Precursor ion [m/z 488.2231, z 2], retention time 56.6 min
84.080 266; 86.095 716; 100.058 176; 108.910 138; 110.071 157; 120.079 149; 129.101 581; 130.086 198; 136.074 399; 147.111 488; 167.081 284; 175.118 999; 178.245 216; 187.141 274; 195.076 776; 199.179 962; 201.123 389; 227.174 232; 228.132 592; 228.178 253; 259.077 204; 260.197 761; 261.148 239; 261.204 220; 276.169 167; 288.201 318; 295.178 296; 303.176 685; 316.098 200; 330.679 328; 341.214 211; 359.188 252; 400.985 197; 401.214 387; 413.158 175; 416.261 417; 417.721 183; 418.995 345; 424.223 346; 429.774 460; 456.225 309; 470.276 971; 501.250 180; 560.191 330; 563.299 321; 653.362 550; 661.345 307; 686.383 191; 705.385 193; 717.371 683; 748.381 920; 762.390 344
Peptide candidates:
1) (-17.03)-QM(+15.99)GPM(+15.99)IQR (99%)
Calculated monoisotopic mass: 974.4314 Da; Mass error: +0.3 ppm; Share of listed intensity explained: 31%; Bonds covered: 6 of 7; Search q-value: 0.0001; Observed mass: 974.432 Da; Order not fixed by the main ion series: Q1-M2
Labelled peaks:
86.095 Imm-L/I
175.118 y1
195.076 b2-CH4SO
259.077 b2
303.176 y2
316.098 b3
330.679 y5^2
359.188 y6^2
416.261 y3
456.225 prec-CH4SO^2
560.191 b5
563.299 y4
717.371 y6

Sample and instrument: Sample details: organism: Saccharomyces cerevisiae. Enzymatic digestion was performed using trypsin. The experiment used HCD for fragmentation.